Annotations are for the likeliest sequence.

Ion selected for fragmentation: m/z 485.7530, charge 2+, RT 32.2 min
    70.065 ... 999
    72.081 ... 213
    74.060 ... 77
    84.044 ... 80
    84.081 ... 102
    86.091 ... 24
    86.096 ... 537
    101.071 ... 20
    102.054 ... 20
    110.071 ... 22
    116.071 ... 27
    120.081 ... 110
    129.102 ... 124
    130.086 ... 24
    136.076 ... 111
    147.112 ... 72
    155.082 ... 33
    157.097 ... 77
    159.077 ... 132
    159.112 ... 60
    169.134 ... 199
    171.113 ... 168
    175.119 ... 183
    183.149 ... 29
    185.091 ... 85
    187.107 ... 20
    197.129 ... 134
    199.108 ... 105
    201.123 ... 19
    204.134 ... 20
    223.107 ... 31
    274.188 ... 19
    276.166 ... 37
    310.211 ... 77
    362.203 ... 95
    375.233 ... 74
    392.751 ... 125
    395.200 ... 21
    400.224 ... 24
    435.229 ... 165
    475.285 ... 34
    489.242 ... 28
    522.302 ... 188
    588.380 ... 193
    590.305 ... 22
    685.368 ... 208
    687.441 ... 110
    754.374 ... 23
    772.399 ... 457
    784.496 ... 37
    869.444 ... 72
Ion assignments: 175.119 y1, 276.166 y2, 375.233 y3, 522.302 y4, 685.368 y5, 772.399 y6, 869.444 y7, 435.229 y7^2, 199.108 b2, 74.060 a1, 171.113 a2, 157.097 int. PS-CO, 185.091 int. PS, 201.123 int. VT, 70.065 imm. P, 72.081 imm. V, 120.081 imm. F, 136.076 imm. Y
What it could be:
1. TPSYFVTR, 99%
PTMs: none
Calculated mass: 969.4920 Da
Explained intensity: 57%
Bonds covered: 7 of 7
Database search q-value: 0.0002
Order taken from the database: none

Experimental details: Sample organism: Homo sapiens. The sample: material: aortic valve leaflet; extract: 4 M guanidine hydrochloride extract (core matrisome), deglycosylated. Proteolytic enzyme: trypsin. Run on Q Exactive HF, fragmented with HCD.